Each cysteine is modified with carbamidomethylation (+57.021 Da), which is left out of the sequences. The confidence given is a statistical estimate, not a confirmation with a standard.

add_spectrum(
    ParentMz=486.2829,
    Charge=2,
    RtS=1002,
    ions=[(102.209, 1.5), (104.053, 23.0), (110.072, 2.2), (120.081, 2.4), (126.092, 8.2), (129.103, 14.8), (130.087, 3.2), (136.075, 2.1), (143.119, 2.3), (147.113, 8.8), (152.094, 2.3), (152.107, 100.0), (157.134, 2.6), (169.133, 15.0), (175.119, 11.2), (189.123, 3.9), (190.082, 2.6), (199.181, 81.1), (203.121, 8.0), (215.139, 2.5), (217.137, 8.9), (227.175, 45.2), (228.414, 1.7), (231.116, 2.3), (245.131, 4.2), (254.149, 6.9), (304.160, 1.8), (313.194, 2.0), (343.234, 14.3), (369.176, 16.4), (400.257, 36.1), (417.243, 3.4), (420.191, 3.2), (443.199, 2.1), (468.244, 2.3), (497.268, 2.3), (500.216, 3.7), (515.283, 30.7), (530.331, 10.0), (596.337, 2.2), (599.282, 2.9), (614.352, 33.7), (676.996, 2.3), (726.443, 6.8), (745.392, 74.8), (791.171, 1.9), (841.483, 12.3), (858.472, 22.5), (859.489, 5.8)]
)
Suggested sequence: ILMVDGK(cr)K
Conf.: highly likely
Chemical formula: C44H78N10O12S; Precursor error: -0.9 ppm; Explained intensity: 67%; Cleavages seen: 7 of 7; Protein match: Small ribosomal subunit protein uS7 (rpsG, P66607)
What each peak is:
104.053	Imm-M
129.103	y1-H2O
130.087	y1-NH3
147.113	y1
199.181	a2
203.121	internal MV-CO
217.137	internal LM-CO
227.175	b2
231.116	internal MV
245.131	internal LM
254.149	internal GK(cr)
343.234	y2
369.176	internal DGK(cr)
400.257	y3
468.244	internal VDGK(cr)
497.268	y4-H2O
515.283	y4
596.337	y5-H2O
614.352	y5
745.392	y6
858.472	y7

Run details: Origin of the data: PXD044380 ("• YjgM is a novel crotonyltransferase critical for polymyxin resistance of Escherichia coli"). The sample is from Escherichia coli. The sample: material: whole-cell protein; genotype: wild type; extract: crotonyl-lysine peptide enrichment. Digestion of the proteins employed trypsin. Peptides were fragmented with HCD and the spectra were recorded on Q Exactive.